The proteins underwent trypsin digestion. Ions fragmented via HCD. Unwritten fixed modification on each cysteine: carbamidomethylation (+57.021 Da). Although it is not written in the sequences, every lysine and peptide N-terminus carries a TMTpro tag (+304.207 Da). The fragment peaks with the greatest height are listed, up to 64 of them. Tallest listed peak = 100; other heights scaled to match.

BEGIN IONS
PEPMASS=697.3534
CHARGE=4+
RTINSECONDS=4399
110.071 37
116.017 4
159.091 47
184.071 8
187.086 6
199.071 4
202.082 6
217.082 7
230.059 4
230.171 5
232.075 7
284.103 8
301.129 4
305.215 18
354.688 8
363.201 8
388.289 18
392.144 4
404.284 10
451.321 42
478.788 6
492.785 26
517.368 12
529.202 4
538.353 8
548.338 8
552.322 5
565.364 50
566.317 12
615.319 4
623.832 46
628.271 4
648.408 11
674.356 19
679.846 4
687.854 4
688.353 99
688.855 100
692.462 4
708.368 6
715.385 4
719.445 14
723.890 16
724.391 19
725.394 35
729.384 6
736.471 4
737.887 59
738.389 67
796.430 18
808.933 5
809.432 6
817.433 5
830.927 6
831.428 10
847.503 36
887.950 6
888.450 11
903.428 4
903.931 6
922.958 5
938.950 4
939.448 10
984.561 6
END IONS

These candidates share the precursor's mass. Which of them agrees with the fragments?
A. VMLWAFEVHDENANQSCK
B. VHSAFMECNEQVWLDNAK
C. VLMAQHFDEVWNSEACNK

VLMAQHFDEVWNSEACNK, option C.

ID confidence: 0.99
Peaks accounted for:
ion	m/z
immonium H	110.071
immonium W	159.091
internal-NS-H2O	184.071
internal-SE-H2O	199.071
internal-NS	202.082
internal-SE	217.082
internal-AC	232.075
internal-WN	301.129
whole tag	305.215
y3-NH3 2+	354.688
y3 2+	363.201
internal-FDE	392.144
b1	404.284
y1	451.321
b6 2+	492.785
b2	517.368
internal-HFDE	529.202
y2-NH3	548.338
y2	565.364
b7 2+	566.317
b8-NH3 2+	615.319
b8 2+	623.832
b3	648.408
b9-NH3 2+	679.846
b9 2+	688.353
b9 2+ isotope	688.855
y3-NH3	708.368
b4	719.445
y3	725.394
b10 2+	737.887
b10 2+ isotope	738.389
y4	796.430
b11 2+	830.927
b11 2+ isotope	831.428
b5	847.503
b12 2+	887.950
b12 2+ isotope	888.450
b13-NH3 2+	922.958
b6	984.561